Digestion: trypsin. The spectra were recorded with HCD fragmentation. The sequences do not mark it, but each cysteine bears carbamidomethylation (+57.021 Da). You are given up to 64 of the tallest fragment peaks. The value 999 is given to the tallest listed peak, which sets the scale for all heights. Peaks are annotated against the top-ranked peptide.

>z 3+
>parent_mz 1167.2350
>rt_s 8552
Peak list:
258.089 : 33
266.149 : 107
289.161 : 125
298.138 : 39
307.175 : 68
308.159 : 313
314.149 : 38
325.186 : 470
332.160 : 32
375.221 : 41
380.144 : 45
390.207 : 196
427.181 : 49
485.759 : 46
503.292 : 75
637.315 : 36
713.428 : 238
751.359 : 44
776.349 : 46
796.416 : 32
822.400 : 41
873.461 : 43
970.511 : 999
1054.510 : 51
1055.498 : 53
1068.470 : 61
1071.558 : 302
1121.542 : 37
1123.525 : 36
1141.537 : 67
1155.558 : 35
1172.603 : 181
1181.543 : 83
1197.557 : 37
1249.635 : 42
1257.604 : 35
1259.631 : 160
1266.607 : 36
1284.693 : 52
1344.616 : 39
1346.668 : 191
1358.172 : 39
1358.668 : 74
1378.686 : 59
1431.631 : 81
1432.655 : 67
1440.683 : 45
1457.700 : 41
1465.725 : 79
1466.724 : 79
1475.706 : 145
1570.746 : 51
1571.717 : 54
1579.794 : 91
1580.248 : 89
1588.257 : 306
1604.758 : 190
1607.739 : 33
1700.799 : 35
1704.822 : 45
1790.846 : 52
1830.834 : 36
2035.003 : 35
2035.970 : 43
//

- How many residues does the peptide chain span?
  The peptide is 33 residues long.

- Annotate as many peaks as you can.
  {"258.089": "int. PC", "289.161": "y_3", "298.138": "int. PEA", "307.175": "b_3-H2O", "308.159": "b_3-NH3", "314.149": "int. SPF-H2O", "325.186": "b_3", "332.160": "int. SPF", "390.207": "y_4", "427.181": "int. PEAE", "485.759": "y_9++", "503.292": "y_5", "637.315": "int. PLPEAE", "713.428": "y_7", "751.359": "b_7", "822.400": "b_8", "873.461": "y_8", "970.511": "y_9", "1071.558": "y_10", "1172.603": "y_11", "1181.543": "y_22-H2O++", "1249.635": "b_12", "1259.631": "y_12", "1346.668": "y_13", "1378.686": "b_13", "1457.700": "y_14-H2O", "1465.725": "b_14", "1466.724": "b_14 13C", "1475.706": "y_14", "1588.257": "y_30++", "1604.758": "y_15", "1790.846": "y_17", "2035.003": "y_19"}

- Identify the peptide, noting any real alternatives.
  NPLPEAEAGKIEESPFSVEESSTTPCPLLTGGR (very high, 99%)